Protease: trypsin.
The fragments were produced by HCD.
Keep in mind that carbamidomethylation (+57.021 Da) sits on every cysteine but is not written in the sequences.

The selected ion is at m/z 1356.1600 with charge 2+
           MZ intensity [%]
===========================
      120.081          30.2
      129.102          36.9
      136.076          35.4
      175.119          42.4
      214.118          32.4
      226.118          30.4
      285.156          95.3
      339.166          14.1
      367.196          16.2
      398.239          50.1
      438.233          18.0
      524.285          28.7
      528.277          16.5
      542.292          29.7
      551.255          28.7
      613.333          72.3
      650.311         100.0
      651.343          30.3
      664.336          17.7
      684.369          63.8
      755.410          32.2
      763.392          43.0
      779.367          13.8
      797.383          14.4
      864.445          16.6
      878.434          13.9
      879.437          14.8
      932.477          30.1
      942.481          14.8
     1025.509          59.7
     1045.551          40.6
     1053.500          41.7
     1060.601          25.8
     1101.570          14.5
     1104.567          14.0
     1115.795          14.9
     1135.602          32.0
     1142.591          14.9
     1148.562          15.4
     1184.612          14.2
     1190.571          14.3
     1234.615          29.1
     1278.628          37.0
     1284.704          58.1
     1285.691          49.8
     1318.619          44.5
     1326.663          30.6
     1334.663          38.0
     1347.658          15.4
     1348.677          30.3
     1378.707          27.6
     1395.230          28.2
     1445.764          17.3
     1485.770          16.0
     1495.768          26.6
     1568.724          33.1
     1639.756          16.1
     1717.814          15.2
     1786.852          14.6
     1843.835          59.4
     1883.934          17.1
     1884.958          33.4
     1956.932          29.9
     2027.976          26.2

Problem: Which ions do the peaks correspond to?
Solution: y3 +YGK (367.196), y4 +A (438.233), y6 +PD (650.311), y7 +F (797.383), y10 +GAQ (1053.500), y11 +H (1190.571), y13 +GA (1318.619), y15 +SY (1568.724), y16 +A (1639.756), y18 +GF (1843.835), y19 +L (1956.932), y20 +A (2027.976), b2 +(carb)-LG (214.118), b3 +A (285.156), b4 +L (398.239), b6 +SG (542.292), b7 +A (613.333), b8 +A (684.369), b9 +A (755.410), b20 (1786.852), y7-18 (779.367), y24-18^2+ (1148.562), b6-18 (524.285), a1 (129.102), p-17^2+ (1347.658), F immonium (120.081), Y immonium (136.076)

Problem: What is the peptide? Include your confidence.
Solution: {"(carb)-LGALSGAAALGFASYGAHGAQFPDAYGK": 0.99}

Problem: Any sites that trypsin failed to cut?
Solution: No, none.

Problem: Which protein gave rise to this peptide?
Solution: Transmembrane protein 256 (TMEM256, Q8N2U0), residues 11 to 38.

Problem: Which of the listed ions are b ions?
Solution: b2, b3, b4, b6, b7, b8, b9 and b20.